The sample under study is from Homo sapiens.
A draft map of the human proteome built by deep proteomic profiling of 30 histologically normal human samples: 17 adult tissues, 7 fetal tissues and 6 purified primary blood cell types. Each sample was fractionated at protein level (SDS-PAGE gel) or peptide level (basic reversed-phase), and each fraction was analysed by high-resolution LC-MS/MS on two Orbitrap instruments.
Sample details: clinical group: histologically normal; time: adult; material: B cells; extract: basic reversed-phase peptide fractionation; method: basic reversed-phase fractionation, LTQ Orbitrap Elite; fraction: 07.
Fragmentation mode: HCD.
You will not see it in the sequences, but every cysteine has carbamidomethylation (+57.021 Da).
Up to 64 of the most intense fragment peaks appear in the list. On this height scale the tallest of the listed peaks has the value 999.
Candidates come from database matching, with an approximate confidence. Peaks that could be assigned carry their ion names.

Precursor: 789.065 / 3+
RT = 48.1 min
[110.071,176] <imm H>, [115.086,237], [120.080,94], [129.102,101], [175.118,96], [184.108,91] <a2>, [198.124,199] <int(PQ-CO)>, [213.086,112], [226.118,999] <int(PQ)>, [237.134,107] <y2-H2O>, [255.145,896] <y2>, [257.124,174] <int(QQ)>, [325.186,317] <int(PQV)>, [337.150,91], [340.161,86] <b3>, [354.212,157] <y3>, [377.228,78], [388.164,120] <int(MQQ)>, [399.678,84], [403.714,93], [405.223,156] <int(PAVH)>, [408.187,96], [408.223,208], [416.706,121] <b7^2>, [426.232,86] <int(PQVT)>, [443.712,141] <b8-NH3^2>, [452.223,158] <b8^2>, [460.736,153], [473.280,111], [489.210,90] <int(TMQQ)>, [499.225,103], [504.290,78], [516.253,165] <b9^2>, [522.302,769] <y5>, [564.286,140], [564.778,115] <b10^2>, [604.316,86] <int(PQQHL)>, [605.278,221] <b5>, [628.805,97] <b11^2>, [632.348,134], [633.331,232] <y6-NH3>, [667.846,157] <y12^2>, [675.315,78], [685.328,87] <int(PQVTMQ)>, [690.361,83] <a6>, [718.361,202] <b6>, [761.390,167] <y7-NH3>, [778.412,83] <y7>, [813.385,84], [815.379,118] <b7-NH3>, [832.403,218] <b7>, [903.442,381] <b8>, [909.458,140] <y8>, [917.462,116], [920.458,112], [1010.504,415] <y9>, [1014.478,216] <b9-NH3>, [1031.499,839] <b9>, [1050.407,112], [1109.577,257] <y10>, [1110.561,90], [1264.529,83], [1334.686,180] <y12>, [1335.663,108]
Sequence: NPQQHLNAQPQVTMQQPAVHV (very high)
PTMs: none
Chemical formula: C101H161N33O31S
Calculated mass: 2364.1757 Da
Intensity explained: 77%
Protein match: Polyadenylate-binding protein 1 (PABPC1, P11940)
Organism: Homo sapiens
Residues the ladder does not order: N1-Q3, Q4-H5, P17-A18, H20-V21